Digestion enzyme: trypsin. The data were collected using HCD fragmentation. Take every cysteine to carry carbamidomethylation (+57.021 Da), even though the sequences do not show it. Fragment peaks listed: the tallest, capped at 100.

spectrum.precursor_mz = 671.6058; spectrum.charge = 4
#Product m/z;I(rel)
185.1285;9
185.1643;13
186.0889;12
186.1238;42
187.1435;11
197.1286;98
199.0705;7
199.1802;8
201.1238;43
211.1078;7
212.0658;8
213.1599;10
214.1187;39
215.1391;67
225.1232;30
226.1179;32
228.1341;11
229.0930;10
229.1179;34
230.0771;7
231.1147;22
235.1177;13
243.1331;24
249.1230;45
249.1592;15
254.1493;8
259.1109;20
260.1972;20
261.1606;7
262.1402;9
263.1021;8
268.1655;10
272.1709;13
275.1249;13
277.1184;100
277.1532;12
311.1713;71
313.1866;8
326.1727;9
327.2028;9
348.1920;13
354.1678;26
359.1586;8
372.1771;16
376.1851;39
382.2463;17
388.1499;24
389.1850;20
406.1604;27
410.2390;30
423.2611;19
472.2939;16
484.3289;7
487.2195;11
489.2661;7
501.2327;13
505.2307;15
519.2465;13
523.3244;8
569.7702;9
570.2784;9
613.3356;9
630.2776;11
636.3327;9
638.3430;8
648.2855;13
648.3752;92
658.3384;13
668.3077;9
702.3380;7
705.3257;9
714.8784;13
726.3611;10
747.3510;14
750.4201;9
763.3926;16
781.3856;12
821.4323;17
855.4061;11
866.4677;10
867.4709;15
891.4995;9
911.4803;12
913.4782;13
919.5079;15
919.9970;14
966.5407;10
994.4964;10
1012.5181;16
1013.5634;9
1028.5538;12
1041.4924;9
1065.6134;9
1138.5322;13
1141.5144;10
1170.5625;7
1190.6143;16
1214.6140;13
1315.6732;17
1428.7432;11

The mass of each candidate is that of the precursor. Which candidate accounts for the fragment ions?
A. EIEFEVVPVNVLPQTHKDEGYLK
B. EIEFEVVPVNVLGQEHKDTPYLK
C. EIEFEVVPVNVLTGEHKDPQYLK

C
Match counts for b and y ions: 14 for A, 14 for B and 19 for C.

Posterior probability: 0.99
Peak annotations:
- y5, 648.3752
- int(PVN), 311.1713
- a2, 215.1391
- int(FEV), 376.1851
- int(VPVN), 410.2390
- b2-H2O, 225.1232
- int(EFE), 406.1604
- b3-H2O, 354.1678
- b2, 243.1331
- int(EFE-H2O), 388.1499
- int(PQY), 389.1850
- y2, 260.1972
- y3, 423.2611
- y14(2+), 821.4323
- y11, 1315.6732
- y6, 763.3926
- b3, 372.1771
- y16(2+), 919.5079
- int(EFEV), 505.2307
- b6, 747.3510
- b5, 648.2855
- b4-H2O, 501.2327
- y11(2+), 658.3384
- y10, 1214.6140
- b4, 519.2465
- y12(2+), 714.8784
- y8, 1028.5538
- y12, 1428.7432
- b5-H2O, 630.2776
- int(NVL), 327.2028
- y16(3+), 613.3356
- y7, 891.4995
- int(VNV), 313.1866
- int(PVNVL), 523.3244